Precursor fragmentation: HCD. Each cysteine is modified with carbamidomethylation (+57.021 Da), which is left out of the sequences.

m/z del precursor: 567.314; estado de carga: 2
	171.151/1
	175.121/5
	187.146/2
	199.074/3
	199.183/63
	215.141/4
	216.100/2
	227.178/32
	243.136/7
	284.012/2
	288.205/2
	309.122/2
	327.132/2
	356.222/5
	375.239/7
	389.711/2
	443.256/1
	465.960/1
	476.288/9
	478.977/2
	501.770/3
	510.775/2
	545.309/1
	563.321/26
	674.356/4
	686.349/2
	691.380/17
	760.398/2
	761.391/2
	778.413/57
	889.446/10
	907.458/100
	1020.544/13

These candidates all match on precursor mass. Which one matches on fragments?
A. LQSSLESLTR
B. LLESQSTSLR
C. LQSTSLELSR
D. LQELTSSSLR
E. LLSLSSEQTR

The answer is B. b and y ions matched: 4 for A, 14 for B, 4 for C, 5 for D and 5 for E.

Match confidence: 99%
Peak identities:
- y1, 175.121
- y2, 288.205
- y3, 375.239
- y4, 476.288
- y5, 563.321
- y6, 691.380
- y7, 778.413
- y7++, 389.711
- y8, 907.458
- y9, 1020.544
- y9++, 510.775
- b2, 227.178
- b3, 356.222
- b4, 443.256
- y5-H2O, 545.309
- y6-NH3, 674.356
- y7-H2O, 760.398
- y7-NH3, 761.391
- y8-H2O, 889.446
- y9-H2O++, 501.770
- a2, 199.183
- internal LE-CO, 215.141
- internal SQ, 216.100
- internal LE, 243.136